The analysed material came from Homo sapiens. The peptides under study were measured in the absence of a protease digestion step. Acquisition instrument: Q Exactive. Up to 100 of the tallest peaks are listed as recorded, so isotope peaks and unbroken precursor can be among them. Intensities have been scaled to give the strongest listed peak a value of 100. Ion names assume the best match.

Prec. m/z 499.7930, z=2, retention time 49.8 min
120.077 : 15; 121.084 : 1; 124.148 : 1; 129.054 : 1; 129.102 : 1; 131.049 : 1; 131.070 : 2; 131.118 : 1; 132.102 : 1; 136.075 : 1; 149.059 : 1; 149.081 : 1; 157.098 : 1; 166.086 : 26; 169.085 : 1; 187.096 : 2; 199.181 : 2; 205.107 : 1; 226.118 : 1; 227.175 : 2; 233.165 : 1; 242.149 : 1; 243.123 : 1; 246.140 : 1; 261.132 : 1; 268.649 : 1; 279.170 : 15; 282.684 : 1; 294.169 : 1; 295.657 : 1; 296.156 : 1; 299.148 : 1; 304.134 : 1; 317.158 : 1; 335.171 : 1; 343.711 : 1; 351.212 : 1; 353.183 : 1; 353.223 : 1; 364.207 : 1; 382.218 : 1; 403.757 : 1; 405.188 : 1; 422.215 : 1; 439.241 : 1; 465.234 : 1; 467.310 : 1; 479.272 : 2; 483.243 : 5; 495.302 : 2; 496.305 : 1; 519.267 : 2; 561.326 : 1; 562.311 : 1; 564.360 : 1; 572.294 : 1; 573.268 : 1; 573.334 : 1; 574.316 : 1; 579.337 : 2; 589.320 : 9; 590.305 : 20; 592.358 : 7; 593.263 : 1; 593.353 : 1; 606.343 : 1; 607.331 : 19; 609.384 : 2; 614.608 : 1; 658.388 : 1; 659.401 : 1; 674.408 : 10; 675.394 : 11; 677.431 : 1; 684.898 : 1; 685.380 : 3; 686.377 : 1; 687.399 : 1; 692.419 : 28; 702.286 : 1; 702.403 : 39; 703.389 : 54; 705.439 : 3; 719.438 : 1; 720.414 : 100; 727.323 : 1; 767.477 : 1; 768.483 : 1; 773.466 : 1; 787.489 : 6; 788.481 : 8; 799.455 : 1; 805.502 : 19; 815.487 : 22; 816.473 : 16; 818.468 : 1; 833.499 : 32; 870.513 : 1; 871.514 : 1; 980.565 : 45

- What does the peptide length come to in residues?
  Its length is 9 residues.

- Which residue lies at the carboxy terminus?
  F (phenylalanine).

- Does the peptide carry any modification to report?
  The answer is no.

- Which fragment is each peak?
  y1 (166.086), internal LL-CO (199.181), b2 (226.118), internal LL (227.175), b5^2 (268.649), y2 (279.170), b6-NH3^2 (295.657), b3-H2O (364.207), b3 (382.218), b4-NH3 (422.215), b4 (439.241), internal PRGPA (479.272), b5-NH3 (519.267), a6 (579.337), b6-H2O (589.320), b6-NH3 (590.305), internal PRGPAL (592.358), b6 (607.331), a7 (692.419), b7-H2O (702.403), b7-NH3 (703.389), b7 (720.414), y7 (773.466), a8 (805.502), b8-H2O (815.487), b8-NH3 (816.473), b8 (833.499), y8 (870.513), y8 iso1 (871.514)

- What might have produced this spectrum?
  QPRGPALLF
How sure: high, 99%

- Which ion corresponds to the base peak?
  m/z 720.414, ion b7, the first 7 residues (QPRGPAL), charge 1+.

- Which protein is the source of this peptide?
  Tribbles homolog 1 (TRIB1, Q96RU8), residues 15 to 23.

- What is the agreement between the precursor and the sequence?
  Theoretical m/z 499.7927; mass error +0.5 ppm.